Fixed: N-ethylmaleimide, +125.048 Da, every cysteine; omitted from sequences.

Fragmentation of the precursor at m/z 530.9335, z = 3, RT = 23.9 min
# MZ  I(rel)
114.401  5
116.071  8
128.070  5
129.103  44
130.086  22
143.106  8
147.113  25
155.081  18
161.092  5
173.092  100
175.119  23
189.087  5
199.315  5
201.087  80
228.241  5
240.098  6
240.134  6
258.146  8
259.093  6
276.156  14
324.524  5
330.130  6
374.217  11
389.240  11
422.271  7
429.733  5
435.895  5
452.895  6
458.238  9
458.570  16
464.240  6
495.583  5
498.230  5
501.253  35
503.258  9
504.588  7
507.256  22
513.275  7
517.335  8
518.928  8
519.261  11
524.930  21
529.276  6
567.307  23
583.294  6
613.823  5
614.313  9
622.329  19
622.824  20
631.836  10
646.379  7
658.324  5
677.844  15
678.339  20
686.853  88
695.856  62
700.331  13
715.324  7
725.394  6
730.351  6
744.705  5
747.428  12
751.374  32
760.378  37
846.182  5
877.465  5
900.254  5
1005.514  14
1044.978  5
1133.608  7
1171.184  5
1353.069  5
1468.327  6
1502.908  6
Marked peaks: y1 (147.11); y2 (276.16); y3 (389.24); y4 (517.34); y5 (646.38); y6 (747.43); y6^2 (374.22); y8 (1005.51); y8^2 (503.26); y9 (1133.61); y9^2 (567.31); y11^2 (695.86); y11^3 (464.24); y12^2 (760.38); y12^3 (507.26); b2 (201.09); b3 (330.13); b6 (715.32); b11^2 (658.32); y1-18 (129.10); y1-17 (130.09); y2-18 (258.15); y7-18^2 (429.73); y10-18^2 (622.33); y10-17^2 (622.82); y11-18^2 (686.85); y12-18^2 (751.37); a2 (173.09); parent-18^3 (524.93); int EE (259.09)
Best match: AEEQKEETEKLEK
Match confidence: 99%
Molecular formula: C66H111N17O28; Calculated mass: 1589.7784 Da; Matched intensity: 67%; Bonds covered: 12 of 12; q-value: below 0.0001; Protein match: Kismet, isoform C (kis, B7Z002); Protein positions: 3856-3868; Species: Drosophila melanogaster; Precursor neutral mass: 1589.779 Da; Order not fixed by the main ion series: none

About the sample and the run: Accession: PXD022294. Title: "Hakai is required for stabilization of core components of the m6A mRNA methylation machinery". The sample analysed here came from Drosophila melanogaster. The sample: strain: S2R+; material: cells; genotype: control knockdown (lacZ dsRNA). Peptides were generated by digestion with trypsin. The peptide ions were fragmented by HCD; the mass spectrometer was Q Exactive Plus.